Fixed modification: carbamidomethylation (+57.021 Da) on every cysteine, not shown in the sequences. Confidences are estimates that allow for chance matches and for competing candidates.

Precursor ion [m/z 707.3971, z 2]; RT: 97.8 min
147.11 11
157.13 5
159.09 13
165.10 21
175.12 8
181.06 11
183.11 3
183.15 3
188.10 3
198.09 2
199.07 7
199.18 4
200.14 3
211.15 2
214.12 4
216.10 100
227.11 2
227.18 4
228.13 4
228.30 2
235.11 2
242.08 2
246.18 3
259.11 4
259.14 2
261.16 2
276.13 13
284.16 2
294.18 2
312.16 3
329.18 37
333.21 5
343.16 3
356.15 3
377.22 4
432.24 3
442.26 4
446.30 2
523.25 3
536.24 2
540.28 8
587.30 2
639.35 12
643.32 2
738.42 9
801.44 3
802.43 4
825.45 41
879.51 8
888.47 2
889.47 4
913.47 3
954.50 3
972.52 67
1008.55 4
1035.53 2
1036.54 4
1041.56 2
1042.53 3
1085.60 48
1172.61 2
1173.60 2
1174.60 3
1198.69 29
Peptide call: SQILFSVVYTTR (90%)
Mods: none; Molecular formula: C65H104N16O19; Monoisotopic mass: 1412.7664 Da; Intensity explained: 69%; Backbone bonds with an ion: 9 of 11; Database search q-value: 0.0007; Neutral mass: 1412.780 Da
Fragment annotation: [(216.10, "b2"), (972.52, "y8"), (1085.60, "y9"), (825.45, "y7"), (329.18, "b3"), (1198.69, "y10"), (639.35, "y5"), (738.42, "y6"), (175.12, "y1"), (540.28, "y4"), (199.07, "b2-NH3"), (199.18, "internal-IL-CO"), (227.18, "internal-IL"), (442.26, "b4"), (377.22, "y3"), (954.50, "y8-H2O"), (312.16, "b3-NH3"), (188.10, "a2"), (523.25, "y4-NH3"), (198.09, "b2-H2O"), (235.11, "internal-FS"), (261.16, "internal-LF"), (259.14, "y2-NH3")]
Probable second peptide in the scan: FQVNLDVQHFSPEEISVK (3+), giving y1 147.11, y2 246.18, b2 276.13, y3 333.21, y4 446.30, y7 801.44, y8 888.47, y9 1035.53

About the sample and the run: Sampled organism(s): Bombyx mori. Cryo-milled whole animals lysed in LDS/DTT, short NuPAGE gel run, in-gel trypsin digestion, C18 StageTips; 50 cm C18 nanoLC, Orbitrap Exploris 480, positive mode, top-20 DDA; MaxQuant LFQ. Experimental condition: material: whole animal; time: pupa, day 3 post-pupation; stage: pupa. Digestion: trypsin. Precursors were fragmented using HCD; instrument: Orbitrap Exploris 480.